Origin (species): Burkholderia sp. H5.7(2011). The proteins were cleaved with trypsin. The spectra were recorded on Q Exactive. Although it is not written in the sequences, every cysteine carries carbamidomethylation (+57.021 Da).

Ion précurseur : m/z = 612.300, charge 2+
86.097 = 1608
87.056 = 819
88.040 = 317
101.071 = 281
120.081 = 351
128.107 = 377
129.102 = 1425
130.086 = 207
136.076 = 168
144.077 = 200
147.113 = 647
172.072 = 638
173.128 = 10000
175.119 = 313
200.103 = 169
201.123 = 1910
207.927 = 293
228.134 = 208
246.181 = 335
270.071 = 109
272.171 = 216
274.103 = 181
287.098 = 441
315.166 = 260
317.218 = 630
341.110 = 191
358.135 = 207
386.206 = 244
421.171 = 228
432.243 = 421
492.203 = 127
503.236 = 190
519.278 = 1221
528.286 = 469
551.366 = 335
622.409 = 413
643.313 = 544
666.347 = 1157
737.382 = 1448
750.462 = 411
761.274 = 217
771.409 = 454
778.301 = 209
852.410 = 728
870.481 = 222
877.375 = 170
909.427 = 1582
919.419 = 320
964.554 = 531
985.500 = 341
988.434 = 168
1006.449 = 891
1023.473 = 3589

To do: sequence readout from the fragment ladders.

Converting the precursor at m/z 612.300 (2+) to neutral mass gives 1222.585 Da.

y series from the C-terminal end, starting value H2O + H+ (19.018):
y1 147.113: +128.095 = K
y2 246.181: +99.068 = V
y3 317.218: +71.037 = A
y4 432.243: +115.025 = D
y5 519.278: +87.035 = S
y6 666.347: +147.069 = F
y7 737.382: +71.035 = A
y8 852.410: +115.028 = D
y9 909.427: +57.017 = G
y10 1023.473: +114.046 = N
Difference between MH+ and the last y ion: 200.12 = a gap (could be L/I + S, or T + V, in either order)

The b ladder begins at 1.007 (a proton) and is read from the N-terminus:
b2 201.123: +200.116 = a gap (could be L/I + S, or T + V, in either order)
b3 315.166: +114.043 = N

What the steps support is [gap 200.116]NGDAFSDAVK; they leave the rest open.

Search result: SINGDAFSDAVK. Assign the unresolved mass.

The gap of 200.116 is SI, calculated 200.116.
Total: 1222.583 Da calculated, 1222.585 Da from the precursor.

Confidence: 99%
Peak labels: 86.097: immonium L/I; 87.056: immonium N; 88.040: immonium D; 120.081: immonium F; 129.102: y1-H2O; 130.086: y1-NH3; 144.077: internal-NG-CO; 147.113: y1; 172.072: internal-NG; 173.128: a2; 201.123: b2; 228.134: internal-IN; 246.181: y2; 274.103: internal-SDA; 287.098: internal-NGD; 315.166: b3; 317.218: y3; 358.135: internal-NGDA; 421.171: internal-DAFS; 432.243: y4; 503.236: y10-H2O++; 519.278: y5; 666.347: y6; 737.382: y7; 852.410: y8; 909.427: y9; 1006.449: y10-NH3; 1023.473: y10
Likely interfering peptide: RIAPLAQVDVKDANAPR, charge 3, m/z 612.02; its peaks: 175.119: y1; 272.171: y2; 528.286: y5; 551.366: b5; 643.313: y6; 750.462: b7; 771.409: y7; 870.481: y8; 964.554: b9; 985.500: y9